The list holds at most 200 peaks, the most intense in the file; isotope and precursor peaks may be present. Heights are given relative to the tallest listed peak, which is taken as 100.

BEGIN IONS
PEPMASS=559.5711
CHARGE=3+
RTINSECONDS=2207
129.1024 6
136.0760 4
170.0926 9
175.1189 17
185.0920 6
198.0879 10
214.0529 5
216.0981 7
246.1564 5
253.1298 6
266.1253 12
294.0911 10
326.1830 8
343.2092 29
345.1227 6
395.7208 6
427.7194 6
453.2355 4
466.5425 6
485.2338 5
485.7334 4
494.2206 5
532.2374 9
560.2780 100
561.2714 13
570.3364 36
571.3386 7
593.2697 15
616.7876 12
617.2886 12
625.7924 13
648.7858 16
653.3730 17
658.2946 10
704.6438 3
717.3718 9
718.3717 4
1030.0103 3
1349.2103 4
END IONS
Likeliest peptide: GGTM[+15.9949]ETDDHM[+15.9949]GGIPAR
Conf.: very strong
PTMs: oxidation on M4 and oxidation on M10 | Elemental formula: C65H105N21O27S2 | Monoisotopic mass: 1675.6930 Da | Explained intensity: 49% | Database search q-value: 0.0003
Annotation:
y1 175.12
y2 246.16
y3 343.21
y6 570.34
y7 717.37
y8++ 427.72
y9++ 485.23
y11++ 593.27
b3 216.10
y3-NH3 326.18
y7-CH4SO 653.37
y8-CH4SO++ 395.72
y9-CH4SO++ 453.24
y11-CH4SO++ 561.27
y12-H2O++ 648.79
b3-H2O 198.09
b4-H2O 345.12
y9++ M+1 485.73
y6 M+1 571.34
y7 M+1 718.37

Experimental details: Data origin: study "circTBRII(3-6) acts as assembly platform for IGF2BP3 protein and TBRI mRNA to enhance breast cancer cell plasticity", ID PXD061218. The sample was prepared from Homo sapiens. Sample conditions: strain: MDA-MB-231; material: cell lysate; extract: RNA pull-down with biotinylated antisense probe, on-bead tryptic digest. The digesting enzyme was trypsin. Fragmentation was carried out by HCD, with Orbitrap Exploris 480 as the instrument.